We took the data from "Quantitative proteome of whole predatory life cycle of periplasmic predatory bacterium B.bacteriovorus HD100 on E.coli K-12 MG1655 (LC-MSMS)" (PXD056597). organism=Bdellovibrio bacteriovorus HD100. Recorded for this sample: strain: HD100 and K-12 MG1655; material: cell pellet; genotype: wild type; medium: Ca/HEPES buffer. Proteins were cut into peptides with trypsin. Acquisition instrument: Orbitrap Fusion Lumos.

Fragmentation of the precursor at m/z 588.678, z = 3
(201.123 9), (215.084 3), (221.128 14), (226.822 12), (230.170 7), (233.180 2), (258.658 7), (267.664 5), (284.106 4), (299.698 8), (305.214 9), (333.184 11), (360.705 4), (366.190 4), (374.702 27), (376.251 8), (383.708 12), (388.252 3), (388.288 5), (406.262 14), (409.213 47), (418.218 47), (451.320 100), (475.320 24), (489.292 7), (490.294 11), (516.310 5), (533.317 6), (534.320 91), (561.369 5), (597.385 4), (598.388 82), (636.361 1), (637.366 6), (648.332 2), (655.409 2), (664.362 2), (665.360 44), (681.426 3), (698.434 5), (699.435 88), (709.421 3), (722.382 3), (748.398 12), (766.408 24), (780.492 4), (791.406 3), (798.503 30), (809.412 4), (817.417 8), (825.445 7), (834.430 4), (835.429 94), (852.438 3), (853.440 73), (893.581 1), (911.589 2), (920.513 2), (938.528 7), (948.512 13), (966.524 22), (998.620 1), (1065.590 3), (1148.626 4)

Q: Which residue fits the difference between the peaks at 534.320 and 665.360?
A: Gap of 131.040 observed, consistent with residue mass 131.040 for methionine (M).

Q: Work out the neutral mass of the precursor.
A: 1763.012 Da = 3 × (m/z − 1.00728).

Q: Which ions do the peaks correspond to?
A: 451.320 = y1; 598.388 = y2; 299.698 = y2^2+; 699.435 = y3; 798.503 = y4; 911.589 = y5; 998.620 = y6; 406.262 = b1; 534.320 = b2; 665.360 = b3; 766.408 = b4; 853.440 = b5; 966.524 = b6; 1065.590 = b7; 681.426 = y3-H2O; 780.492 = y4-H2O; 893.581 = y5-H2O; 516.310 = b2-H2O; 648.332 = b3-NH3; 748.398 = b4-H2O; 835.429 = b5-H2O; 948.512 = b6-H2O; 1148.626 = b8-H2O; 637.366 = a3; 825.445 = a5; 938.528 = a6; 201.123 = int SI; 305.214 = cleaved tag

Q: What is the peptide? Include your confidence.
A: [+304.2071]-TQMTSIVTFK[+304.2071] 0.99